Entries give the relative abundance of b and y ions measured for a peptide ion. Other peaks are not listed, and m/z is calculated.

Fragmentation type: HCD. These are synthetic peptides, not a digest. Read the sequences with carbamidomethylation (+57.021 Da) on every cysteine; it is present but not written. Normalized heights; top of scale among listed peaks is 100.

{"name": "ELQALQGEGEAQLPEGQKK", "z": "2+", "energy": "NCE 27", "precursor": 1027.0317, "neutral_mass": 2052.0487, "mz_values": [147.113,243.134,275.208,371.193,403.266,442.230,460.288,555.314,589.330,683.372,685.849,686.383,740.394,749.878,799.467,806.420,841.939,869.436,905.968,926.458,927.526,962.510,998.563,1055.500,1126.537,1184.627,1254.596,1313.670,1367.680,1370.691,1498.750,1593.776,1611.834,1682.871], "intensity_values": [3,3,5,19,1,36,15,25,2,13,1,100,4,4,21,10,16,10,17,3,8,5,19,7,6,26,10,8,16,48,24,2,10,6], "label": ["y1","b2","y2","b3","y3","b4","y4","b5","y5","b6","y13++","y6","b7","y14++","y7","y15++","y16++","b8","y17++","b9","y8","y18++","y9","b10","b11","y11","b12","y12","b13","y13","y14","b15","y15","y16"]}

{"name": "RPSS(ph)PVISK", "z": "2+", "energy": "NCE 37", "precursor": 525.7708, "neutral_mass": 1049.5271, "mz_values": [147.113,234.145,254.161,303.126,347.229,446.297,508.192,543.350,605.244,704.313,817.397], "intensity_values": [43,100,93,3,19,2,19,5,3,62,14], "label": ["y1","y2","b2","b5++","y3","y4","b4","y5","b5","b6","b7"]}

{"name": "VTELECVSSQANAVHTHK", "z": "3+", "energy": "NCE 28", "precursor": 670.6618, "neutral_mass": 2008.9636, "mz_values": [147.113,201.123,284.172,330.166,385.219,439.236,443.250,503.265,522.278,546.781,572.293,590.297,621.347,639.831,692.384,719.846,732.323,784.368,806.427,813.383,840.910,877.464,905.431,955.955,1005.522,1092.554,1179.587,1278.655], "intensity_values": [7,44,7,19,11,2,9,1,21,9,7,36,9,27,7,65,3,86,13,2,77,16,100,53,5,7,23,5], "label": ["y1","b2","y2","b3","y3","y8++","b4","y9++","y4","y10++","b5","y11++","y5","y12++","y6","y13++","b6","y14++","y7","b15++","y15++","y8","y16++","y17++","y9","y10","y11","y12"]}

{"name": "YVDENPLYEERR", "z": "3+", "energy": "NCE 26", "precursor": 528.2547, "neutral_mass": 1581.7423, "mz_values": [175.119,263.139,331.220,481.756,538.778,603.299,660.813,710.347], "intensity_values": [1,6,2,4,6,13,100,25], "label": ["y1","b2","y2","y7++","y8++","y9++","y10++","y11++"]}